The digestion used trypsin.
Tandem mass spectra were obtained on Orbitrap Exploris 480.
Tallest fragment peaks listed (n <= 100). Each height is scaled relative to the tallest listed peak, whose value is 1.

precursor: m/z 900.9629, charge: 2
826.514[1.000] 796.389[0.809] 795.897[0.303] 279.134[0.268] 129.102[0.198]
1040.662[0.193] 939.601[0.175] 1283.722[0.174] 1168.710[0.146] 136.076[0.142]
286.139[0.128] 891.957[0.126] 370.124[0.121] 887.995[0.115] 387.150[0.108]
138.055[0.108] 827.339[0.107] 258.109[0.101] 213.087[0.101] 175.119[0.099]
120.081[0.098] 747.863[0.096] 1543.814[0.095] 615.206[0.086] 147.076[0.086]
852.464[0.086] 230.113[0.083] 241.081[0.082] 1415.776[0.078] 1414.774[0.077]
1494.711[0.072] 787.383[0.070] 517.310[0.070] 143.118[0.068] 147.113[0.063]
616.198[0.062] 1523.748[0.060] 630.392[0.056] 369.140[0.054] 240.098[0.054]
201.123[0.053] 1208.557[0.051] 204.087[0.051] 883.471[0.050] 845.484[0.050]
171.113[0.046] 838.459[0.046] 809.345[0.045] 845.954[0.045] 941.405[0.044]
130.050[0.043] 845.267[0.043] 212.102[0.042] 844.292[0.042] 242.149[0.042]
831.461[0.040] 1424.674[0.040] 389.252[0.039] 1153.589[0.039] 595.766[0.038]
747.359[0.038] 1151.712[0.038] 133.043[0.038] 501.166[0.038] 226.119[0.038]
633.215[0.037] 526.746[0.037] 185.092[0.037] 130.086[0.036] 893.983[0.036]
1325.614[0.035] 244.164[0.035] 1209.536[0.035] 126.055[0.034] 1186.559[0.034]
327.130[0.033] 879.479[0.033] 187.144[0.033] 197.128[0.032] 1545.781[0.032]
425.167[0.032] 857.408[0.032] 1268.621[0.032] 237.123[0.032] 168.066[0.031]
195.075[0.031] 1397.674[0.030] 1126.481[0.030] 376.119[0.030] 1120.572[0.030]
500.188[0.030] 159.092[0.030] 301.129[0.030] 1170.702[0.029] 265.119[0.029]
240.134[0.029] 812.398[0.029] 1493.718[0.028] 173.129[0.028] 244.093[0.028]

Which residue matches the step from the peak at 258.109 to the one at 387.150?
Measured gap 129.041 versus residue mass 129.043: a match to glutamate (E).

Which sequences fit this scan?
QEEMDQTIPVIQTIR
Probability correct: 99%

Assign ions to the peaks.
y1 (175.119); y3 (389.252); y4 (517.310); y5 (630.392); y7 (826.514); y8 (939.601); y9 (1040.662); y10 (1168.710); y11 (1283.722); y12 (1414.774); y13 (1543.814); b2 (258.109); b3 (387.150); b5 (633.215); b2-H2O (240.098); b2-NH3 (241.081); b3-H2O (369.140); b3-NH3 (370.124); b4-H2O (500.188); b4-NH3 (501.166); b5-H2O (615.206); b5-NH3 (616.198); a2 (230.113); precursor-H2O²⁺ (891.957); internal EMD (376.119); y12 isotope (1415.776)

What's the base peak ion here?
m/z 826.514 corresponds to y7, i.e. the last 7 residues (PVIQTIR), charge 1+.

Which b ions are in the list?
b2, b3 and b5.

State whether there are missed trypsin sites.
Zero.